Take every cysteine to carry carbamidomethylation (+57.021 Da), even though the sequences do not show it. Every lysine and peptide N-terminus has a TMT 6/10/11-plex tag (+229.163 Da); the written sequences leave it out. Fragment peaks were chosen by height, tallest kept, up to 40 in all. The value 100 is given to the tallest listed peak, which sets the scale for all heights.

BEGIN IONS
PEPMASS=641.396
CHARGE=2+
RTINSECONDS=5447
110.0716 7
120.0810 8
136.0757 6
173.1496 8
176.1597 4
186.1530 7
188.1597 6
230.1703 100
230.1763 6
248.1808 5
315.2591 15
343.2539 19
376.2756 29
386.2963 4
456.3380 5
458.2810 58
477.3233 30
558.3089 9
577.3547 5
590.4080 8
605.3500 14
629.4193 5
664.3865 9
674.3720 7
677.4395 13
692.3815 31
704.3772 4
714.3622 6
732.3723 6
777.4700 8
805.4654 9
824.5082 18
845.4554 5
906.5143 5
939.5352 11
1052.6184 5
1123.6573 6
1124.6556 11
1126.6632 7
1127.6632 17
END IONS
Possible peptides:
  LDFSITK: 99%
Modified residues: only the fixed ones | Molecular formula: C54[13C]8H102N10[15N]2O16 | Calculated mass: 1280.7746 Da | Backbone bonds with an ion: 6 of 6 | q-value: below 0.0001 | From protein: Dolichyl-diphosphooligosaccharide--protein glycosyltransferase subunit 1 (RPN1, P04843) | Organism: Homo sapiens | Observed mass: 1280.777 Da | Residues the ladder does not order: none
Labelled peaks: 376.2756 is y1; 477.3233 is y2; 590.4080 is y3; 677.4395 is y4; 824.5082 is y5; 939.5352 is y6; 343.2539 is b1; 458.2810 is b2; 605.3500 is b3; 692.3815 is b4; 805.4654 is b5; 906.5143 is b6; 674.3720 is b4-H2O; 315.2591 is a1; 577.3547 is a3; 664.3865 is a4; 777.4700 is a5; 120.0810 is imm. F; 230.1703 is intact tag

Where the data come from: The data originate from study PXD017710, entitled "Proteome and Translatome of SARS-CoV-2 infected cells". In terms of species, the sample is from Homo sapiens. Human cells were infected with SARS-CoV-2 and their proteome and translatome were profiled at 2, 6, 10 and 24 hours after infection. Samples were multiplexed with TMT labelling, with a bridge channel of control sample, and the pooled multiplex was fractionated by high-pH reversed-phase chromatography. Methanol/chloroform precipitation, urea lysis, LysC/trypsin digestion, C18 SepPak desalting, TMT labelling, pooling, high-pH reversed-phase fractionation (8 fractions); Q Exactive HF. The proteins underwent trypsin digestion. Mass spectrometer Q Exactive HF, fragmentation HCD.